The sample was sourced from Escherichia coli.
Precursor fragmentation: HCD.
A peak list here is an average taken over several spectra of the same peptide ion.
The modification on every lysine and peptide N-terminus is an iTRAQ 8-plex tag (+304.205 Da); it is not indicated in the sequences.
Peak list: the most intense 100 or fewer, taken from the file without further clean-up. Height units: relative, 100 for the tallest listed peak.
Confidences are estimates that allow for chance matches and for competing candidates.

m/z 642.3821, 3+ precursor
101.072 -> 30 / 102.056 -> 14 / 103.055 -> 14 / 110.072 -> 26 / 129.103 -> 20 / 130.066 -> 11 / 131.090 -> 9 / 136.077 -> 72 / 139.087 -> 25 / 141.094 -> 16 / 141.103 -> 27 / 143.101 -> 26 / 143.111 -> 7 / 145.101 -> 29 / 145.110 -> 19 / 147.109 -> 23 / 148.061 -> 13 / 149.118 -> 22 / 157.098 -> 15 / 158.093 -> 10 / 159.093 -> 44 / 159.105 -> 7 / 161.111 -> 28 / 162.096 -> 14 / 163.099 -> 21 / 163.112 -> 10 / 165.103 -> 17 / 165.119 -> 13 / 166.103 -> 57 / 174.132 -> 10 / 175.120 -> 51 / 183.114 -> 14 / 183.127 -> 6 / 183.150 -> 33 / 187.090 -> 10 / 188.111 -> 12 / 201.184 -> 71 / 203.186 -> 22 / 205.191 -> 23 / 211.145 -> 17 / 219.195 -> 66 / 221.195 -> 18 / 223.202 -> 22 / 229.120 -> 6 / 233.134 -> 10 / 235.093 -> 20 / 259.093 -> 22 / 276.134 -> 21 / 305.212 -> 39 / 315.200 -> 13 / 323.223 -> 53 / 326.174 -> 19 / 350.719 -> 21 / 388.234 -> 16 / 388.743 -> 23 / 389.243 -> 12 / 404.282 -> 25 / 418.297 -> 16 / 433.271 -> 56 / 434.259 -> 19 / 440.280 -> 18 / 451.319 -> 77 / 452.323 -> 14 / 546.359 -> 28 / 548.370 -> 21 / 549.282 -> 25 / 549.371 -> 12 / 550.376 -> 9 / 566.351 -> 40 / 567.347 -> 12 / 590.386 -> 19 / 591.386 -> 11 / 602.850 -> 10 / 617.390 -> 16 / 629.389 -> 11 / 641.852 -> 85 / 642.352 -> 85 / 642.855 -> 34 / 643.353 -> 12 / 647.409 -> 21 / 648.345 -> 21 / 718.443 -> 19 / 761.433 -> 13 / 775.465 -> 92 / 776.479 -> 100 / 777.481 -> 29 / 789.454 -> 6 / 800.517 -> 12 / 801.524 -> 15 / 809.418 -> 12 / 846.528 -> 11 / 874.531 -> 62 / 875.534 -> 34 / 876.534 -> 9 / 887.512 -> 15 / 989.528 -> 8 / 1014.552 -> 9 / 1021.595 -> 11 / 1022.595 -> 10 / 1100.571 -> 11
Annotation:
  776.479 y4
  775.465 b5
  451.319 y1
  874.531 b6
  433.271 b1
  566.351 y2
  305.212 cleaved tag
  875.534 b6 isotope
  101.072 imm. Q
  777.481 y4 isotope
  546.359 b2
  388.743 y4²⁺
  647.409 b3
  326.174 internal PLD
  718.443 b4
  887.512 y5-NH3
  452.323 y1 isotope
  567.347 y2 isotope
  389.243 y4²⁺ isotope
  846.528 a6
  629.389 b3-H2O
  1021.595 b7
  1022.595 b7 isotope
  876.534 b6 2nd isotope
Sequence: QLTAGVFQPLDK
Match confidence: very high
Monoisotopic mass: 1924.1243 Da
Intensity explained: 31%
Bonds covered: 10 of 11
From protein: Putrescine-binding periplasmic protein PotF (potF, P31133)
Position in protein: 92-103